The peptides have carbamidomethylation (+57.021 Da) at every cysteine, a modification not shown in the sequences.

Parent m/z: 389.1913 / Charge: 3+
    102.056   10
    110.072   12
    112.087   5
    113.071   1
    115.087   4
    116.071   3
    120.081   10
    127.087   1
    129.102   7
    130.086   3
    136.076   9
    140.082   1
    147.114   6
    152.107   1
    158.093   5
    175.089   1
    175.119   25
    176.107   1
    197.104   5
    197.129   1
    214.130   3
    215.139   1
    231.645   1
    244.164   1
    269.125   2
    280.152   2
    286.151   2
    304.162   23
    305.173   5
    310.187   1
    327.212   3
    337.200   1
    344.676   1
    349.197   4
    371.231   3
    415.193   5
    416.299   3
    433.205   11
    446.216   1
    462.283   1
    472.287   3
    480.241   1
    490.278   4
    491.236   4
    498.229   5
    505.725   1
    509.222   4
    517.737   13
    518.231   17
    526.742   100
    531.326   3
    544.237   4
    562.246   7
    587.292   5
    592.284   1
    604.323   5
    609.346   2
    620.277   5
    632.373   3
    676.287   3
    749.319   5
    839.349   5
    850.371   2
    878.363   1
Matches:
1. LGRYNEEER: 0.99
Error: -0.2 ppm
Intensity explained: 70%
From protein: Tubulin-folding cofactor B (TBCB, Q99426)
Residues: 130-138
Organism: Homo sapiens
Observed mass: 1164.552 Da
Residues whose order the peaks leave open: none
Fragment matches: 102.056 -> immonium E | 112.087 -> immonium R-NH3 | 136.076 -> immonium Y | 158.093 -> y1-NH3 | 175.119 -> y1 | 214.130 -> internal GR | 286.151 -> y2-H2O | 304.162 -> y2 | 310.187 -> b3-NH3 | 327.212 -> b3 | 415.193 -> y3-H2O | 433.205 -> y3 | 462.283 -> a4 | 490.278 -> b4 | 491.236 -> internal GRYN | 498.229 -> y7²⁺ | 517.737 -> y8-H2O²⁺ | 518.231 -> y8-NH3²⁺ | 526.742 -> y8²⁺ | 544.237 -> y4-H2O | 562.246 -> y4 | 587.292 -> b5-NH3 | 604.323 -> b5 | 676.287 -> y5 | 839.349 -> y6

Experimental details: The biological material was derived from Homo sapiens. Recorded for this sample: material: cells; extract: HLA class I bound peptides (immunoprecipitation); fraction: SCX fraction 3. The data were collected using HCD fragmentation.